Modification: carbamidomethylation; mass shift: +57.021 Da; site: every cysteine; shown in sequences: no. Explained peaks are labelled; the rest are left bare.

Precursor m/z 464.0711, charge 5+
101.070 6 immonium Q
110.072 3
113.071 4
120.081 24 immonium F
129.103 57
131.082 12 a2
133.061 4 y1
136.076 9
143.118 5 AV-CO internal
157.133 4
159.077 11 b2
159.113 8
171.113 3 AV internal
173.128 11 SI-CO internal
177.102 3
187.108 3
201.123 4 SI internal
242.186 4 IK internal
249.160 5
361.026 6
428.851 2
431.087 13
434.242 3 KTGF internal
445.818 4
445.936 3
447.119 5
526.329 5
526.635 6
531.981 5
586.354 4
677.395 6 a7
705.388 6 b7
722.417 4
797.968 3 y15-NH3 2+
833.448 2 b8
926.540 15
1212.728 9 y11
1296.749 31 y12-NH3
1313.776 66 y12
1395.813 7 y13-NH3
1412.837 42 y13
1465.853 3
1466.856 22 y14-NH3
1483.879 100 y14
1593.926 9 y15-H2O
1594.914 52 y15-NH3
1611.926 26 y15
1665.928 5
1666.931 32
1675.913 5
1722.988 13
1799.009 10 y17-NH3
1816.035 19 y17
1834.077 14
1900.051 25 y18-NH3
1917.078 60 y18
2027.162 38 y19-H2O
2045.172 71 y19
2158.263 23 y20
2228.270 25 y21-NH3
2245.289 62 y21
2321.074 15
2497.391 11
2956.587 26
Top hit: ASIKTGFQAVTGKRAQLRAKAN
Confidence in the match: very high, 99%
Modified residues: none
Calculated monoisotopic mass: 2315.3186 Da
Error: +0.2 ppm
Matched intensity: 73%
Protein match: Eukaryotic translation initiation factor 2 subunit 2 (EIF2S2, P20042)
Measured neutral mass: 2315.319 Da
Order taken from the database: G6-F7, G12-A21

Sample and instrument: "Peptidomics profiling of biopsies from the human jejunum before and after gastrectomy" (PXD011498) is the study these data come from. The specimen is from Homo sapiens. Conditions of this sample: material: jejunum biopsy tissue; extract: peptides, guanidine HCl homogenate, acetonitrile precipitation, HLB solid phase extraction, reduced and alkylated. No protease was used to prepare these peptides. Data were collected on Q Exactive.